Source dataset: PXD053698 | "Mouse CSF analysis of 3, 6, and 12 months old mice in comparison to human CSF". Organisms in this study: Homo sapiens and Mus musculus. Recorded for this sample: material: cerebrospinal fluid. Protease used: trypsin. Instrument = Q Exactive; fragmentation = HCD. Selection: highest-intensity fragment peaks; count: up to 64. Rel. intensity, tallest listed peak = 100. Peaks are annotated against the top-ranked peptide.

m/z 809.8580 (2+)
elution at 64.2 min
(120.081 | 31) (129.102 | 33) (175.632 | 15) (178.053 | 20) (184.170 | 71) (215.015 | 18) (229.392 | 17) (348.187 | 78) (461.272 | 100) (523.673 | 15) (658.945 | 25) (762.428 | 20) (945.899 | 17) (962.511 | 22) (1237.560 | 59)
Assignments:
mz,ion
461.27,y4+
348.19,y3+
1237.56,y11+
129.10,y1-H2O+
120.08,immonium F
962.51,y9+
762.43,y7+
Leading candidate: FSM(+15.99)DC(+57.02)AETTVLSNK
Est. probability: 90%
Close rivals: none in contention
Molecular formula: C66H107N17O26S2
Mass error: -0.0 ppm
Explained intensity: 63%
Cleavages seen: 5 of 13
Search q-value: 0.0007
Protein match: Neurexin-3 (Nrxn3, Q6P9K9)
Organism: Mus musculus
Measured neutral mass: 1617.701 Da